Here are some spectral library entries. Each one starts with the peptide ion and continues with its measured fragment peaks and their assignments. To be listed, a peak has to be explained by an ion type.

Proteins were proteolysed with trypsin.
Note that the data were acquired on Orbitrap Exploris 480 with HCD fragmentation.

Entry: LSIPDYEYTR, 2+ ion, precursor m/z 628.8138
173.129:3.9 <a2+>
175.119:2.0 <y1+>
183.114:2.7 <b2-H2O+>
185.092:2.3 <internal PD-CO>
201.123:11.6 <b2+>
213.087:4.2 <internal PD>
296.198:10.8 <b3-H2O+>
376.153:1.8 <internal PDY>
439.232:3.7 <y3+>
463.211:1.7 <y7-H2O++>
472.212:44.7 <y7++>
505.196:2.4 <internal PDYE>
528.753:3.9 <y8++>
568.273:2.8 <y4+>
731.336:19.1 <y5+>
846.365:11.7 <y6+>
943.416:100.0 <y7+>
1056.500:3.8 <y8+>
1125.514:1.2 <y9-H2O+>
1143.538:4.3 <y9+>
Est. probability: 99%

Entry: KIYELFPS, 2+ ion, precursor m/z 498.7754
120.081:18.3 <imm(F)>
185.092:6.5 <y2-H2O+>
203.103:100.0 <y2+>
214.192:2.4 <a2+>
243.135:1.9 <internal EL>
245.129:1.4 <internal FP>
277.157:1.0 <internal IY>
293.114:5.8 <internal YE>
332.161:1.1 <y3-H2O+>
350.172:5.6 <y3+>
387.240:1.5 <b3-H2O+>
390.201:2.4 <internal ELF>
405.252:2.3 <b3+>
406.197:14.8 <internal IYE>
516.279:1.5 <b4-H2O+>
534.292:4.8 <b4+>
553.265:7.7 <internal YELF>
619.385:5.8 <a5+>
647.377:16.8 <b5+>
766.449:18.7 <a6+>
776.438:4.4 <b6-H2O+>
794.445:25.7 <b6+>
Est. probability: 95%

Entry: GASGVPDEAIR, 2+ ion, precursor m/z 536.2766
101.071:2.7 <a2+>
129.066:3.3 <b2+>
145.061:1.2 <internal SG>
169.134:1.9 <internal VP-CO>
175.120:2.3 <y1+>
197.129:4.3 <internal VP>
213.088:1.5 <internal PD>
216.098:2.6 <b3+>
226.120:1.2 <internal SGV-H2O>
244.129:2.0 <internal SGV>
255.109:10.1 <b4-H2O+>
273.120:8.2 <b4+>
288.203:2.7 <y2+>
344.193:15.3 <a5+>
350.685:11.4 <y6++>
354.178:5.5 <b5-H2O+>
359.242:2.0 <y3+>
372.188:7.3 <b5+>
413.168:1.8 <internal PDEA>
488.284:9.3 <y4+>
603.309:2.2 <y5+>
683.342:1.3 <y6-NH3+>
700.363:100.0 <y6+>
799.432:2.3 <y7+>
856.452:6.6 <y8+>
943.487:5.3 <y9+>
Est. probability: 99%

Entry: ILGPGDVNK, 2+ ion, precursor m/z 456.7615
101.108:2.4 <imm(K)>
129.102:38.6 <y1-H2O+>
147.113:2.8 <y1+>
171.113:2.2 <internal LG>
199.181:64.3 <a2+>
227.175:18.9 <b2+>
261.155:10.4 <y2+>
270.110:2.7 <internal PGD>
284.198:3.2 <b3+>
315.166:14.0 <y6++>
327.129:4.6 <internal GPGD>
329.149:9.1 <internal DVN>
343.678:3.6 <y7++>
360.226:5.3 <y3+>
532.273:8.2 <y5+>
629.324:18.0 <y6+>
668.335:4.7 <y7-H2O+>
669.328:5.2 <y7-NH3+>
686.347:100.0 <y7+>
799.431:27.6 <y8+>
Est. probability: 99%

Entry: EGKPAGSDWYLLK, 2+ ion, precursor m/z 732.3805
129.102:100.0 <y1-H2O+>
130.087:4.2 <y1-NH3+>
136.076:7.4 <imm(Y)>
147.112:8.8 <y1+>
260.198:9.9 <y2+>
297.156:10.3 <b3-H2O+>
315.167:4.8 <b3+>
428.179:4.4 <internal PAGSD>
536.347:3.8 <y4+>
575.302:15.3 <y10++>
639.352:6.1 <y11++>
722.431:8.6 <y5+>
723.375:33.9 <prec-H2O++>
981.499:12.4 <y8+>
1052.545:9.9 <y9+>
1131.577:3.6 <y10-H2O+>
1132.584:3.7 <y10-NH3+>
1149.595:95.6 <y10+>
1204.572:5.7 <b11+>
Est. probability: 99%